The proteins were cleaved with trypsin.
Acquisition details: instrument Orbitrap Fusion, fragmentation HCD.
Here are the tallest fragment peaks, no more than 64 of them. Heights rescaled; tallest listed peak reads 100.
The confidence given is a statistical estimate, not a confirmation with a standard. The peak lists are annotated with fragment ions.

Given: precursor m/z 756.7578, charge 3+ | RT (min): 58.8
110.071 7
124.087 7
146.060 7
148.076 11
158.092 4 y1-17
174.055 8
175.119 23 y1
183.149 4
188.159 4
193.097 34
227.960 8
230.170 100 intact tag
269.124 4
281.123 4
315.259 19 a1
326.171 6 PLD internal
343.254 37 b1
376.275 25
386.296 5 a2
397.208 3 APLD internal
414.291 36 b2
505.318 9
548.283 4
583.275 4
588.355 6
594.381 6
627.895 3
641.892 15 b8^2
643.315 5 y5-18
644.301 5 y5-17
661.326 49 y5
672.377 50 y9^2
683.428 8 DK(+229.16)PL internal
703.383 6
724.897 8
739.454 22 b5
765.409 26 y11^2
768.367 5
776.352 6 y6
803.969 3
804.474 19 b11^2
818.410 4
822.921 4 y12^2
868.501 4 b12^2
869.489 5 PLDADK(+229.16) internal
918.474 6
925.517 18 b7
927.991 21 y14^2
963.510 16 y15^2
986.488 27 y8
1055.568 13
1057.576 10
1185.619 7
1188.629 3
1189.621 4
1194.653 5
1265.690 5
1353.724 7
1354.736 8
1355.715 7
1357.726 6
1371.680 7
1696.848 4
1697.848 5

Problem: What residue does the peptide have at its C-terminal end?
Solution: Arginine, symbol R.

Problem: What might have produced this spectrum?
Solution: (+229.16)-IAPLDADK(+229.16)PLDQQTER
Conf.: 0.99
Other possibilities: -

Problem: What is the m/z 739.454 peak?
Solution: The ion at m/z 739.454 is b5, corresponding to the first 5 residues (IAPLD), charge 1+.

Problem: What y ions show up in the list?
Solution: y1, y5, y6, y8, y9, y11, y12, y14 and y15.

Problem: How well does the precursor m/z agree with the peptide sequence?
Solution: Calculated m/z: 756.7582; error: -0.5 ppm.

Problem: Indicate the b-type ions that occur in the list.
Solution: b1, b2, b5, b7, b8, b11 and b12.